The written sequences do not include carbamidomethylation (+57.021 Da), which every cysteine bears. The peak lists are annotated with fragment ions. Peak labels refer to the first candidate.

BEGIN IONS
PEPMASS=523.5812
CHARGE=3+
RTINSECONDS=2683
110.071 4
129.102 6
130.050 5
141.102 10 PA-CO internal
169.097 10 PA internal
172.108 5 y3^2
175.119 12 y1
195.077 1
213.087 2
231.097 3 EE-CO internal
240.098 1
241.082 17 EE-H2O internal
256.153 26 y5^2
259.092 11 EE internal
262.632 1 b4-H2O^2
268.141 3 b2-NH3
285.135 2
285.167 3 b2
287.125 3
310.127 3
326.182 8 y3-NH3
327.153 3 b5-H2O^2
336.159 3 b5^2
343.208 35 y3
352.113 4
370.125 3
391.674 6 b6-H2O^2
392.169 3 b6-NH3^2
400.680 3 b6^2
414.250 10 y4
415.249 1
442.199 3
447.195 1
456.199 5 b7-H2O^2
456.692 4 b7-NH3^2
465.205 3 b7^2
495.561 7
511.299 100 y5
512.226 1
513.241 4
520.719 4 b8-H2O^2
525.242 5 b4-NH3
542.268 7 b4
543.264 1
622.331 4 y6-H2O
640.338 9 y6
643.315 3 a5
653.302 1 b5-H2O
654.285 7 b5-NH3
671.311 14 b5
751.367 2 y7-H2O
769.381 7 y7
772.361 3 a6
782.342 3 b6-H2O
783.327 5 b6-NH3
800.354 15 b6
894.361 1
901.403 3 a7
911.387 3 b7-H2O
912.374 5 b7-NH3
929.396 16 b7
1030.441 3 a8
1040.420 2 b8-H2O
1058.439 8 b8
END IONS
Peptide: QREQEEEEPAPAR
Confidence: almost certain
Precursor mass error: -0.6 ppm | Explained intensity: 89% | Cleavages seen: 9 of 12 | Protein match: Uncharacterized protein (NEMVEDRAFT_v1g233305, A7SK16) | Position in protein: 32-44 | Organism: Nematostella vectensis | Measured neutral mass: 1567.722 Da

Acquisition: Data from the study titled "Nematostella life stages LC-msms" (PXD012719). This one is from Nematostella vectensis. Protease: trypsin. Fragmentation was carried out by HCD, with Q Exactive as the instrument.